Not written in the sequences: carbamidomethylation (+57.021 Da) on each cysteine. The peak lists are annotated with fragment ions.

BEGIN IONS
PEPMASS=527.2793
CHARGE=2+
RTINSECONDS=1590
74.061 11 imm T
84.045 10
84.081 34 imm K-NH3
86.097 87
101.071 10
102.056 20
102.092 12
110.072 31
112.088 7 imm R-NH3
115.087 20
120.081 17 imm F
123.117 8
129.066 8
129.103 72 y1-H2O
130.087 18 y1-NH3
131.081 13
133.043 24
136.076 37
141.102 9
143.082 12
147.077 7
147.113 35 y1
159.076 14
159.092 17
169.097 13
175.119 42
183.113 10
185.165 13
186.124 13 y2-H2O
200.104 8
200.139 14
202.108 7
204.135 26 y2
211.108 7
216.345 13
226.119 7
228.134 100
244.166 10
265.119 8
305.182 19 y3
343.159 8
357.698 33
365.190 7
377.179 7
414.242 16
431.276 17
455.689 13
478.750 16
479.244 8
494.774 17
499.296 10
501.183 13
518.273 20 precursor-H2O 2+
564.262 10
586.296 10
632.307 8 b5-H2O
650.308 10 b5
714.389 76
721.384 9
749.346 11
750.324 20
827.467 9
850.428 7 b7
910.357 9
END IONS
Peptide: RMFNTVTGK, probability 90%
Mods: none | Mass error: +0.3 ppm | From protein: UDP-glucose 6-dehydrogenase (UGD, D7FGR7) | Residues: 311-319 | Taxon: Ectocarpus siliculosus | Residues whose order the peaks leave open: R1-T5

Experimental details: This one is from Ectocarpus siliculosus. Experimental condition: strain: Ec32; material: histones from isolated nuclei; extract: acid-extracted histones, SDS-PAGE gel band, protease digest. Peptides were produced with trypsin as the protease. Fragmentation was carried out by HCD, with Q Exactive HF-X as the instrument.